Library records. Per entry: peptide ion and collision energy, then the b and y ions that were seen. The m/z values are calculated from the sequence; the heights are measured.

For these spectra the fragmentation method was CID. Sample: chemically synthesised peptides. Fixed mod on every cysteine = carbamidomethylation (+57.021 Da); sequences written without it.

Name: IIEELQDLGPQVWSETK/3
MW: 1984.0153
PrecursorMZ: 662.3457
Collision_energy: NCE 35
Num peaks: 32
227.175 13 b2
248.160 1 y2
356.218 4 b3
375.195 1 y6++
377.203 4 y3
439.224 2 y7++
464.235 6 y4
485.261 7 b4
487.751 40 y8++
516.261 33 y9++
572.803 11 y10++
598.345 13 b5
630.317 19 y11++
650.314 61 y5
694.346 4 y12++
726.403 13 b6
749.383 9 y6
750.888 7 y13++
815.410 13 y14++
841.430 20 b7
877.441 25 y7
879.931 100 y15++
936.473 18 y16++
954.514 11 b8
974.494 15 y8
1011.536 23 b9
1031.516 14 y9
1108.589 1 b10
1144.600 1 y10
1236.647 2 b11
1259.627 1 y11
1335.715 2 b12

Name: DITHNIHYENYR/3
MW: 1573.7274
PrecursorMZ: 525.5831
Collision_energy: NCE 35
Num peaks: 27
169.595 1 y2++
175.119 1 y1
229.118 4 b2
234.116 1 b4++
291.138 1 y4++
330.166 2 b3
338.182 4 y2
372.669 2 y5++
416.209 17 b7++
441.199 13 y6++
452.225 5 y3
467.225 3 b4
497.741 11 y7++
554.762 16 y8++
562.262 3 b9++
581.268 10 y4
623.292 32 y9++
673.815 100 y10++
694.352 5 b6
700.815 2 b11++
730.357 1 y11++
744.331 18 y5
831.411 2 b7
881.390 4 y6
994.474 1 y7
1108.517 2 y8
1237.560 1 b10

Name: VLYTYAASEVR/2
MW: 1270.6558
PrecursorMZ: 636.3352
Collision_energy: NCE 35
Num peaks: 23
175.119 1 y1
213.160 16 b2
274.187 23 y2
376.223 16 b3
398.203 1 y7++
403.230 21 y3
448.727 1 y8++
477.271 22 b4
490.262 56 y4
530.259 54 y9++
561.299 49 y5
586.801 5 y10++
632.336 31 y6
640.334 1 b5
711.371 28 b6
782.408 29 b7
795.400 47 y7
869.440 10 b8
896.447 52 y8
998.483 12 b9
1059.510 100 y9
1097.551 15 b10
1172.595 1 y10

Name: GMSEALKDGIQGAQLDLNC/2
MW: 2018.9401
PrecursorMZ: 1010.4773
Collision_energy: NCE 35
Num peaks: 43
293.091 7 y2
405.144 2 b4
406.175 15 y3
445.208 2 b9++
476.181 4 b5
521.202 17 y4
565.779 1 b11++
589.265 27 b6
594.290 2 b12++
634.286 31 y5
716.348 1 y13++
717.360 10 b7
750.380 7 b15++
762.345 57 y6
772.891 5 y14++
807.893 6 b16++
808.409 13 y15++
832.387 32 b8
833.382 17 y7
864.435 16 b17++
872.930 8 y16++
889.408 16 b9
890.404 63 y8
916.446 16 y17++
921.457 53 b18++
981.967 1 y18++
1002.492 36 b10
1018.462 10 y9
1130.551 100 b11
1131.546 50 y10
1187.573 21 b12
1188.568 30 y11
1258.610 98 b13
1303.595 31 y12
1386.668 67 b14
1431.690 37 y13
1499.752 57 b15
1544.774 13 y14
1614.779 32 b16
1615.811 20 y15
1727.863 32 b17
1744.853 1 y16
1841.906 1 b18

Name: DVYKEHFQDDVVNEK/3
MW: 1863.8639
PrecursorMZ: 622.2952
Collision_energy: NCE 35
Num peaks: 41
215.103 14 b2
245.137 1 y4++
276.155 12 y2
318.155 1 b5++
352.185 1 y6++
378.166 5 b3
386.685 9 b6++
390.198 20 y3
409.698 3 y7++
460.219 12 b7++
473.727 7 y8++
489.267 30 y4
506.261 6 b4
524.248 23 b8++
547.262 41 y9++
581.762 25 b9++
588.335 38 y5
615.791 15 y10++
635.304 5 b5
639.275 35 b10++
680.312 19 y11++
688.810 23 b11++
703.362 40 y6
738.344 11 b12++
744.360 90 y12++
772.362 67 b6
795.365 13 b13++
818.389 100 y7
859.886 20 b14++
875.426 1 y14++
919.431 12 b7
946.448 34 y8
1047.489 2 b8
1093.516 15 y9
1162.516 6 b9
1230.575 5 y10
1277.543 1 b10
1359.618 4 y11
1376.612 2 b11
1475.680 1 b12
1487.713 1 y12

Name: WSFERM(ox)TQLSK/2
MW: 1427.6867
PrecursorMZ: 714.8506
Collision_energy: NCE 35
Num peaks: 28
234.145 4 y2
274.119 4 b2
347.229 3 y3
353.669 1 b5++
362.189 2 y6++
421.187 1 b3
427.187 4 b6++
440.239 5 y7++
475.287 2 y4
477.711 2 b7++
541.740 5 b8++
550.230 5 b4
576.335 2 y5
578.295 7 y9++
598.282 4 b9++
621.811 8 y10++
641.798 3 b10++
706.331 100 b5
723.371 1 y6
853.366 1 b6
879.472 4 y7
954.414 3 b7
1008.514 2 y8
1082.472 5 b8
1155.583 4 y9
1195.556 8 b9
1242.615 2 y10
1282.589 6 b10

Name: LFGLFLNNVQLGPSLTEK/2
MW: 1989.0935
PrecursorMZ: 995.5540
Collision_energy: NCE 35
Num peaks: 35
318.181 4 b3
377.203 9 y3
431.265 4 b4
490.287 5 y4
536.306 1 y10++
577.319 1 y5
578.334 8 b5
650.349 1 y12++
674.372 35 y6
691.418 8 b6
706.891 1 y13++
731.393 100 y7
780.425 4 y14++
805.461 4 b7
836.967 4 y15++
844.477 43 y8
865.478 8 y16++
919.504 5 b8
939.012 5 y17++
972.536 47 y9
1018.572 13 b9
1071.604 22 y10
1146.631 15 b10
1185.647 21 y11
1259.715 31 b11
1299.690 51 y12
1316.736 11 b12
1412.774 28 y13
1413.789 14 b13
1500.821 2 b14
1559.843 16 y14
1613.905 7 b15
1714.953 3 b16
1729.948 1 y16
1843.995 2 b17

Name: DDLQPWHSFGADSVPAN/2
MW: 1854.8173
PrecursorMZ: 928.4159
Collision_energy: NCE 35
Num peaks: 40
301.151 30 y3
344.145 1 b3
400.219 1 y4
472.204 2 b4
487.251 1 y5
490.217 1 b8++
551.252 1 y11++
569.257 1 b5
592.262 1 b10++
602.278 2 y6
627.781 1 b11++
644.291 1 y12++
673.315 1 y7
685.294 1 b12++
692.818 2 y13++
728.810 1 b13++
730.337 2 y8
755.336 2 b6
756.847 3 y14++
778.344 8 b14++
813.389 2 y15++
826.871 3 b15++
862.389 14 b16++
870.902 3 y16++
877.405 1 y9
892.395 5 b7
964.437 1 y10
979.427 1 b8
1101.496 1 y11
1126.495 4 b9
1183.517 2 b10
1254.554 7 b11
1287.575 1 y12
1369.581 4 b12
1384.628 9 y13
1456.613 2 b13
1512.687 1 y14
1555.681 100 b14
1625.771 1 y15
1723.771 1 b16